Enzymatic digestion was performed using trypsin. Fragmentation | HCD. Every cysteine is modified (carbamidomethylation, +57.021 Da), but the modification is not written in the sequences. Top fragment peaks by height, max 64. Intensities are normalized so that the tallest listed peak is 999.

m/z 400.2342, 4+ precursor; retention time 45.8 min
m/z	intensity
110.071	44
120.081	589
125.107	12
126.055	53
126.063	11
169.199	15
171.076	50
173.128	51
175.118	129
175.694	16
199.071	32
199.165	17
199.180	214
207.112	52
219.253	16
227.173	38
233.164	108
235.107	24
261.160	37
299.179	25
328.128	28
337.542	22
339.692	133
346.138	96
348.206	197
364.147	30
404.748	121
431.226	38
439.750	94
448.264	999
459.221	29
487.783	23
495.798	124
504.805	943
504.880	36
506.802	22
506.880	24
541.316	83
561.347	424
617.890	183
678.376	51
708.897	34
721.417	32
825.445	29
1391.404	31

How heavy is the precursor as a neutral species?
Multiplying (m/z − 1.00728) by 4 gives a neutral mass of 1596.908 Da.

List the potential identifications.
ESFLLLSLHNRLR
Posterior probability: 99%

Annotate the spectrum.
110.071 [immonium H]; 120.081 [immonium F]; 175.118 [y1+]; 199.071 [b2-H2O+]; 199.180 [internal-LL-CO]; 207.112 [internal-SF-CO]; 227.173 [internal-LL]; 233.164 [internal-FL-CO]; 235.107 [internal-SF]; 261.160 [internal-FL]; 299.179 [y7+++]; 339.692 [y5-NH3++]; 346.138 [b3-H2O+]; 348.206 [y5++]; 364.147 [b3+]; 404.748 [y6++]; 439.750 [y7-NH3++]; 448.264 [y7++]; 459.221 [b4-H2O+]; 495.798 [y8-H2O++]; 504.805 [y8++]; 541.316 [y4-NH3+]; 561.347 [y9++]; 617.890 [y10++]; 678.376 [y5-NH3+]